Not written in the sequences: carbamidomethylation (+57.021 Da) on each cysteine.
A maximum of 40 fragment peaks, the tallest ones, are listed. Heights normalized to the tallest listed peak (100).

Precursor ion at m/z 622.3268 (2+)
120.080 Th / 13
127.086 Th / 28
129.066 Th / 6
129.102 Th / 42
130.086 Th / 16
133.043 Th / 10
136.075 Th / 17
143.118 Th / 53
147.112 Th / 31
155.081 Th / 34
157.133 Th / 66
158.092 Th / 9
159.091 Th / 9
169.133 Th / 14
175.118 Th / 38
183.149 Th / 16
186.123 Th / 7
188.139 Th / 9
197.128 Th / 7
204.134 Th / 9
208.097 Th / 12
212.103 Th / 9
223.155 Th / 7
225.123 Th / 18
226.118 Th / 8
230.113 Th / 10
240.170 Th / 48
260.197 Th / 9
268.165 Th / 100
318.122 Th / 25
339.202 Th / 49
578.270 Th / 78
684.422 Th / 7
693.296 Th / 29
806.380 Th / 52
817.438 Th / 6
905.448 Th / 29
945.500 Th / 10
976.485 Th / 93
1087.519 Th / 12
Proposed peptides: {"[Delta:H(2)C(2)]-IQAVIDSGVCR": 0.90}
Modified residues: an acetaldehyde adduct on the N-terminus
Monoisotopic mass: 1242.6391 Da
Intensity explained: 55%
Order not shown by the fragments: I1-Q2, S7-C10
Matched peaks:
120.080 Th / 13 ?
127.086 Th / 28 ?
129.066 Th / 6 ?
129.102 Th / 42 ?
130.086 Th / 16 ?
133.043 Th / 10 C(cam) immonium
136.075 Th / 17 ?
143.118 Th / 53 ?
147.112 Th / 31 ?
155.081 Th / 34 ?
157.133 Th / 66 ?
158.092 Th / 9 y1-NH3
159.091 Th / 9 ?
169.133 Th / 14 ?
175.118 Th / 38 y1
183.149 Th / 16 ?
186.123 Th / 7 ?
188.139 Th / 9 ?
197.128 Th / 7 ?
204.134 Th / 9 ?
208.097 Th / 12 ?
212.103 Th / 9 ?
223.155 Th / 7 ?
225.123 Th / 18 ?
226.118 Th / 8 ?
230.113 Th / 10 ?
240.170 Th / 48 a2
260.197 Th / 9 ?
268.165 Th / 100 b2
318.122 Th / 25 y2-NH3
339.202 Th / 49 b3
578.270 Th / 78 y5
684.422 Th / 7 ?
693.296 Th / 29 y6
806.380 Th / 52 y7
817.438 Th / 6 ?
905.448 Th / 29 y8
945.500 Th / 10 ?
976.485 Th / 93 y9
1087.519 Th / 12 y10-NH3

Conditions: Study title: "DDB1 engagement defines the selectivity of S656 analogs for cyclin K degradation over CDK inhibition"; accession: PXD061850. Source species: Homo sapiens. Sample conditions: strain: OCI-AML5; material: cells. enzyme=trypsin. Peptides were fragmented with HCD and the spectra were recorded on Q Exactive HF.